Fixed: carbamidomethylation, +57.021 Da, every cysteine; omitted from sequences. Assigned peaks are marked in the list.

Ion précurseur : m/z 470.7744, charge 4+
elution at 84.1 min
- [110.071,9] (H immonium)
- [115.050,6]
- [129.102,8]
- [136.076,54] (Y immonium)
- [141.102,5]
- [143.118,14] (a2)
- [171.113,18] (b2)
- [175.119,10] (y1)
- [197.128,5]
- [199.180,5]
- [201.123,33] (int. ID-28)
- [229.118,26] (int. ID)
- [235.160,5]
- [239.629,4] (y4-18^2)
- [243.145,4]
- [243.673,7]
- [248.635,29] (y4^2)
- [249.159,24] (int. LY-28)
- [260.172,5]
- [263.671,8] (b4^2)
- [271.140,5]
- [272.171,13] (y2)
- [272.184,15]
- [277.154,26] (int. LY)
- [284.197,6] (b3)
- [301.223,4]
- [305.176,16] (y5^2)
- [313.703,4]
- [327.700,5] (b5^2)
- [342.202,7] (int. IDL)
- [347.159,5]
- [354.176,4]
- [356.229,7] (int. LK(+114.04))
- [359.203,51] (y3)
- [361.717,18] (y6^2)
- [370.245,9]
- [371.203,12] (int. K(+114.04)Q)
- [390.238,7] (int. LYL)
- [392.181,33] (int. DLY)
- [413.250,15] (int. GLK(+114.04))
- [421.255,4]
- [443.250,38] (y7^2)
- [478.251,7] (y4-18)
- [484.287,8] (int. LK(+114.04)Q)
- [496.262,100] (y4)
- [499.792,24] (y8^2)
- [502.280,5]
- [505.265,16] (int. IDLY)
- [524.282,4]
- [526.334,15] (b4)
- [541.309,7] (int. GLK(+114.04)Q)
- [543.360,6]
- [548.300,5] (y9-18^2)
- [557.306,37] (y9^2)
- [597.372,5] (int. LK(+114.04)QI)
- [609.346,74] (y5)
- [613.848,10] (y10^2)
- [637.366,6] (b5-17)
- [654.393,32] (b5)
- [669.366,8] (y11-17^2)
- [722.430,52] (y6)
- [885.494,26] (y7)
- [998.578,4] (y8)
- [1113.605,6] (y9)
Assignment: LGLK(+114.04)QIDLYLIHSPR
Confidence: very strong
Mods: a diglycine remnant of ubiquitin on K4
Elemental formula: C86H142N24O23
Theoretical neutral mass: 1879.0680 Da
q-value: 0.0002
From protein: Aldo/keto reductase family proteins (A0A0F7SX22)
Protein positions: 101-115
Organism: Phaffia rhodozyma
Neutral mass: 1879.068 Da
Residues the ladder does not order: L1-G2

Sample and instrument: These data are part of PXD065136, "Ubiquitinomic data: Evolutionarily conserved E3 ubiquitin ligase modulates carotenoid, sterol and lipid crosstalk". The sample derives from Phaffia rhodozyma. Conditions of this sample: strain: CBS 6938; material: cells; time: 12 h culture; extract: K-ε-GG ubiquitin remnant peptide enrichment. Digest: trypsin. Spectra were acquired by HCD fragmentation; the instrument was Q Exactive HF-X.